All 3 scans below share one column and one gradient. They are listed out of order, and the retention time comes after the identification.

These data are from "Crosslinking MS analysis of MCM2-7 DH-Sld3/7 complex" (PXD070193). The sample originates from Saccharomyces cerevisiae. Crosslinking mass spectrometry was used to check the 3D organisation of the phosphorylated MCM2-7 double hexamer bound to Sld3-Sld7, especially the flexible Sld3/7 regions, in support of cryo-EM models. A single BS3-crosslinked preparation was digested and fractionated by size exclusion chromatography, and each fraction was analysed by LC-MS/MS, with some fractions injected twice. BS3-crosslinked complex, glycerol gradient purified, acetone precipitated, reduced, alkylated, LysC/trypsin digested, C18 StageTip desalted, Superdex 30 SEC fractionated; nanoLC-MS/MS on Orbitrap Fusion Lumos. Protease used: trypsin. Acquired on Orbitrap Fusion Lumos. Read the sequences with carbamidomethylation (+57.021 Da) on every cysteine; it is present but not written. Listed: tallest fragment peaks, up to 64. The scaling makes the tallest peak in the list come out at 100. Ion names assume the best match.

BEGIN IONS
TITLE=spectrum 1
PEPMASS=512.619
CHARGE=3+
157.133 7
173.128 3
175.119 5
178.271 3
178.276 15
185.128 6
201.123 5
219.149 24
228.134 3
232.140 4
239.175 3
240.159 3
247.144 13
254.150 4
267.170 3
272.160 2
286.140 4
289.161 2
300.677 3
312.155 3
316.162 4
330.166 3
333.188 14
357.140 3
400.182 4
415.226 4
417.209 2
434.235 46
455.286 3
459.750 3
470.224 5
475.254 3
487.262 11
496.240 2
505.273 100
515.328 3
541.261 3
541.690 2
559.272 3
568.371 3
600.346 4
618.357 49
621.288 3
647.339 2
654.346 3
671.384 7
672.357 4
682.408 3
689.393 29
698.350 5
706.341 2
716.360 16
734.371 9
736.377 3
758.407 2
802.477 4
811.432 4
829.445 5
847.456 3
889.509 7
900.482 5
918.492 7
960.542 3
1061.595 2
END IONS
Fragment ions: int LA-CO (157.133) | int SL-CO (173.128) | y1 (175.119) | int LA (185.128) | int SL (201.123) | a2 (219.149) | y2 (232.140) | b2 (247.144) | int ASL-H2O (254.150) | int ASL (272.160) | y6-H2O²⁺ (300.677) | int LN[Deamidated]T-H2O (312.155) | y3-NH3 (316.162) | int LN[Deamidated]T (330.166) | y3 (333.188) | y4-NH3 (417.209) | y4 (434.235) | b4 (475.254) | y5-H2O (487.262) | y5 (505.273) | b5-NH3 (559.272) | y6-H2O (600.346) | y6 (618.357) | b6 (647.339) | y7-H2O (671.384) | y7 (689.393) | b7-H2O (716.360) | b7 (734.371) | y8 (802.477) | b8-H2O (829.445) | b8 (847.456) | y9 (889.509) | b9-H2O (900.482) | b9 (918.492) | y10 (960.542) | y11 (1061.595)
Putative peptide: FVLN[Deamidated]TASLAIATTGR
Conf.: 0.95
Elution time: 79.6 minutes

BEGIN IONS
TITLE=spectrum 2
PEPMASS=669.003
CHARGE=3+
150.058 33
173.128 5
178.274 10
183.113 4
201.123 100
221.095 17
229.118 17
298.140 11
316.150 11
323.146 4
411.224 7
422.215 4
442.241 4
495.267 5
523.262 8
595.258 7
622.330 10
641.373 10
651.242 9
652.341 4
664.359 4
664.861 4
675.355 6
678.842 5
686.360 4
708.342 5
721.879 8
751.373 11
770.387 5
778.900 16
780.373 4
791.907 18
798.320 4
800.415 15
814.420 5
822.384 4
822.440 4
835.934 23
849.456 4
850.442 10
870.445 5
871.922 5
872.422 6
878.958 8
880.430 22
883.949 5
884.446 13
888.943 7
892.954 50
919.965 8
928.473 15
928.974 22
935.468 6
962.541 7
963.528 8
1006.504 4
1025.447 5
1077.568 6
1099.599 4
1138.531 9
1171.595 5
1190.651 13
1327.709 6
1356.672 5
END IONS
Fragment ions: y1 (150.058) | a2 (201.123) | y2 (221.095) | b2 (229.118) | b3-H2O (298.140) | b3 (316.150) | int ANH (323.146) | b4-H2O (411.224) | int ANHV (422.215) | b12²⁺ (664.359) | b12²⁺ iso1 (664.861) | b7 (751.373) | y15-NH3²⁺ (780.373) | b15-NH3²⁺ (791.907) | y8-NH3 (798.320) | b15²⁺ (800.415) | b16²⁺ (835.934) | b8 (850.442) | y17-NH3²⁺ (880.430) | b17-H2O²⁺ (883.949) | b17-NH3²⁺ (884.446) | y17²⁺ (888.943) | b17²⁺ (892.954) | b18-NH3²⁺ (919.965) | b18²⁺ (928.473) | b18²⁺ iso1 (928.974) | b9 (963.528) | y10-NH3 (1025.447) | b10 (1077.568) | y11-NH3 (1138.531) | b11 (1190.651) | b12 (1327.709)
Putative peptide: DISIANHVINIHTGNANAM
Conf.: 0.99
Elution time: 59.9 minutes

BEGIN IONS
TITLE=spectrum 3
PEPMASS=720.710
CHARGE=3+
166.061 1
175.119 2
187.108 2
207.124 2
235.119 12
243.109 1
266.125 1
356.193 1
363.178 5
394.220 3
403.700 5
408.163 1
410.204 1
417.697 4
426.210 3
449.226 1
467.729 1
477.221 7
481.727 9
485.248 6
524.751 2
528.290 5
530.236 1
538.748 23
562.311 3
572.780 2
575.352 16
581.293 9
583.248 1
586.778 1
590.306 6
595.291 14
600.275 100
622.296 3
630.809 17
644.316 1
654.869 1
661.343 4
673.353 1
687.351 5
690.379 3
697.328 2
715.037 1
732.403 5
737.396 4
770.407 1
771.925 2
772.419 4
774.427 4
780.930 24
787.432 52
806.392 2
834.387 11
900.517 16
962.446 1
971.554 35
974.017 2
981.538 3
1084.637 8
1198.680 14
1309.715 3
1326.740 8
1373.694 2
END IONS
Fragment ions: y1 (175.119) | a2 (187.108) | int PH-CO (207.124) | int PH (235.119) | int QN (243.109) | int HQ (266.125) | int QNI (356.193) | int PHQ (363.178) | y7²⁺ (394.220) | b7²⁺ (417.697) | int PHQN (477.221) | b8²⁺ (481.727) | b4 (485.248) | b9-NH3²⁺ (530.236) | b9²⁺ (538.748) | y5 (575.352) | b5-NH3 (583.248) | b10-NH3²⁺ (586.778) | int PHQNI (590.306) | b10²⁺ (595.291) | b5 (600.275) | b11-NH3²⁺ (622.296) | b11²⁺ (630.809) | y12-H2O²⁺ (654.869) | int PHQNIA (661.343) | y6-NH3 (673.353) | b12²⁺ (687.351) | y6 (690.379) | b6 (697.328) | precursor-NH3³⁺ (715.037) | y13²⁺ (732.403) | y7-NH3 (770.407) | y14-H2O²⁺ (771.925) | y14-NH3²⁺ (772.419) | y14²⁺ (780.930) | y7 (787.432) | a7 (806.392) | b7 (834.387) | y8 (900.517) | b8 (962.446) | y9 (971.554) | y10 (1084.637) | y11 (1198.680) | y12-NH3 (1309.715) | y12 (1326.740) | b12 (1373.694)
Putative peptide: DVNRDPHQNIALPDSLLSR
Conf.: 0.99
Elution time: 51.7 minutes